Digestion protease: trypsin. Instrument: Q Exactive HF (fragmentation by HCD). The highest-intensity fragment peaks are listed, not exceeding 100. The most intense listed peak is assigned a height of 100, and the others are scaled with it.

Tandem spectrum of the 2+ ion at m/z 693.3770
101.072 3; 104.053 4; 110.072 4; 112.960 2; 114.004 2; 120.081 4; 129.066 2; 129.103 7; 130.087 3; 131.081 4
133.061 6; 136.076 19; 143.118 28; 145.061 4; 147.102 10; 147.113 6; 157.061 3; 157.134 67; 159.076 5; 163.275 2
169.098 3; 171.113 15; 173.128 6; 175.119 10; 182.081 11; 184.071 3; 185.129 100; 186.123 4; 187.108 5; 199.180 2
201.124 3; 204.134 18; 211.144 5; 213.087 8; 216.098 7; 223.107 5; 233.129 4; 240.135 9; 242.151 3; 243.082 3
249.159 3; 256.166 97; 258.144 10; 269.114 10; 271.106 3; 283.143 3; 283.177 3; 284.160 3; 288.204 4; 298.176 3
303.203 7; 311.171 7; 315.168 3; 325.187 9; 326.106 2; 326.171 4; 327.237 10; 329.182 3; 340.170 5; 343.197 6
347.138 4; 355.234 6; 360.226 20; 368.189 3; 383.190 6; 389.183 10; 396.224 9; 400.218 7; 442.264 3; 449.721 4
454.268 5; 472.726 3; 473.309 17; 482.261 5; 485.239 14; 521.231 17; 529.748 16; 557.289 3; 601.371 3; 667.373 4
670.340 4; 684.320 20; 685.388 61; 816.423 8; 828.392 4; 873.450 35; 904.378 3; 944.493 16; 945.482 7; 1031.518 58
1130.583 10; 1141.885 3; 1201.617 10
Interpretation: AIAVSAGMPDLGVGK 99%
PTMs: none; Theoretical neutral mass: 1384.7384 Da; Precursor mass error: +0.7 ppm; Explained intensity: 70%; Bonds covered: 12 of 14; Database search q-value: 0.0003; Measured neutral mass: 1384.739 Da
Marked peaks: [(101.072, "int(AG-CO)"), (104.053, "Imm-M"), (129.066, "int(AG)"), (129.103, "y1-H2O"), (130.087, "y1-NH3"), (131.081, "int(SA-CO)"), (143.118, "int(AV-CO)"), (147.113, "y1"), (157.134, "a2"), (159.076, "int(SA)"), (171.113, "int(AV)"), (185.129, "b2"), (186.123, "y2-H2O"), (187.108, "y2-NH3"), (204.134, "y2"), (213.087, "int(PD)"), (216.098, "int(SAG)"), (240.135, "int(AVS-H2O)"), (256.166, "b3"), (258.144, "int(AVS)"), (303.203, "y3"), (315.168, "int(VSAG)"), (326.171, "int(PDL)"), (327.237, "a4"), (329.182, "int(AVSA)"), (343.197, "y7²⁺"), (347.138, "int(SAGM)"), (355.234, "b4"), (360.226, "y4"), (383.190, "int(PDLG)"), (442.264, "b5"), (473.309, "y5"), (482.261, "int(PDLGV)"), (557.289, "y12-NH3²⁺"), (667.373, "y7-H2O"), (685.388, "y7"), (816.423, "y8"), (873.450, "y9"), (944.493, "y10"), (1031.518, "y11"), (1130.583, "y12"), (1201.617, "y13")]